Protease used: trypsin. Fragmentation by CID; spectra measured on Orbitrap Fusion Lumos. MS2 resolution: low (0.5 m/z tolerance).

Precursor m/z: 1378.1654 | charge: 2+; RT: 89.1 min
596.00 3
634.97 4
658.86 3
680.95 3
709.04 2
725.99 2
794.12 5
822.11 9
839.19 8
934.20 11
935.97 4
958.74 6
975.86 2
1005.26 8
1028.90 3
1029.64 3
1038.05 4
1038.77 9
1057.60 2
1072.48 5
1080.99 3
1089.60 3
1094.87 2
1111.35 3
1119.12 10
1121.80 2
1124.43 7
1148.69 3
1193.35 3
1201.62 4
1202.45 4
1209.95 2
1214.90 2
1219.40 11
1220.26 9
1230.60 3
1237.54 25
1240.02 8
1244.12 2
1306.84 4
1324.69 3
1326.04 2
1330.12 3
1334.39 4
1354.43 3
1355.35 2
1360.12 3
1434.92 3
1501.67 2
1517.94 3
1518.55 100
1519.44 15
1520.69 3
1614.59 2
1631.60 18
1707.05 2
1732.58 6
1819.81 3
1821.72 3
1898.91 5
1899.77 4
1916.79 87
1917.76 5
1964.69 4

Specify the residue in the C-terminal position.
K = lysine.

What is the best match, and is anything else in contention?
IYGYDNLPSTLPSSQNAGELTQMQK (near certain, 99%)

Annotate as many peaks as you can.
y14	1518.55
y18	1916.79
b11	1237.54
y15	1631.60
y14 M+1	1519.44
b11-18	1219.40
y8	934.20
y10	1119.12
b7-17	822.11
b7	839.19
y23(2+)	1240.02
b10	1124.43
y18(2+)	958.74
y18 M+1	1917.76
y20(2+)	1072.48
y5	634.97
y17	1819.81
b17	1821.72
b6-17	709.04
b6	725.99
y15-17	1614.59

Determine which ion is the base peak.
m/z 1518.55 represents y14, namely the last 14 residues (PSSQNAGELTQMQK), charge 1+.